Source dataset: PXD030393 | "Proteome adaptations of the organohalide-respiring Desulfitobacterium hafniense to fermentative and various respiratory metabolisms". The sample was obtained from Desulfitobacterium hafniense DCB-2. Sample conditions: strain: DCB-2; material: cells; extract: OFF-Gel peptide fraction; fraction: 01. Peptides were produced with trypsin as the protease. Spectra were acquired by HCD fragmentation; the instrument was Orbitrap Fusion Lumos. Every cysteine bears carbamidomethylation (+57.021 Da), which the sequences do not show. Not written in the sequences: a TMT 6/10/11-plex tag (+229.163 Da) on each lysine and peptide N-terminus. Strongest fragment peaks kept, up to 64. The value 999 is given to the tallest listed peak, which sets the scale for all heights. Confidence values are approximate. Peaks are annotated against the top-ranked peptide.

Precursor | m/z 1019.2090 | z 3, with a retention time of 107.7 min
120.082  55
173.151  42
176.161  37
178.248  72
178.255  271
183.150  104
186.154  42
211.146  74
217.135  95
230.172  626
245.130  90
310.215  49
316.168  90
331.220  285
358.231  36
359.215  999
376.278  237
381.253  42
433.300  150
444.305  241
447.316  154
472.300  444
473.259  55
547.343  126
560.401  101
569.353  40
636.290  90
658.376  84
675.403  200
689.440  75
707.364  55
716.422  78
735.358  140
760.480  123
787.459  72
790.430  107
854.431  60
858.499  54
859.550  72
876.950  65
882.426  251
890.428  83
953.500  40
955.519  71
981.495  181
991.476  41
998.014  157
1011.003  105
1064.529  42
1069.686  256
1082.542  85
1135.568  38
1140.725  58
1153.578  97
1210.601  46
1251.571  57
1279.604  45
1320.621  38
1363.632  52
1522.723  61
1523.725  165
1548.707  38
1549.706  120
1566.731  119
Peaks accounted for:
m/z 376.278: y(1) +K
m/z 447.316: y(2) +A
m/z 560.401: y(3) +I
m/z 689.440: y(4) +E
m/z 760.480: y(5) +A
m/z 859.550: y(6) +V
m/z 1069.686: y(8) +PI
m/z 1140.725: y(9) +A
m/z 358.231: b(2) +GA
m/z 473.259: b(3) +D
m/z 636.290: b(4) +M[Dioxidation]
m/z 735.358: b(5) +V
m/z 882.426: b(6) +F
m/z 981.495: b(7) +V
m/z 1082.542: b(8) +T
m/z 1153.578: b(9) +A
m/z 1210.601: b(10) +G
m/z 1064.529: b(8)-H2O
m/z 1135.568: b(9)-H2O
m/z 707.364: a(5)
m/z 854.431: a(6)
m/z 953.500: a(7)
m/z 310.215: internal PIV
m/z 381.253: internal APIV
m/z 120.082: imm. F
m/z 230.172: intact tag
Assignment: GADM[Dioxidation]VFVTAGM[Oxidation]GGGTGTGAAPIVAEIAK
Confidence: 90%
Next best: none
Error: +9.2 ppm; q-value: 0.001; From protein: Cell division protein FtsZ (ftsZ, B8FT51); Protein positions: 95-122; Neutral mass: 3054.605 Da; Order taken from the database: G1-A2, M11-A19, P21-I22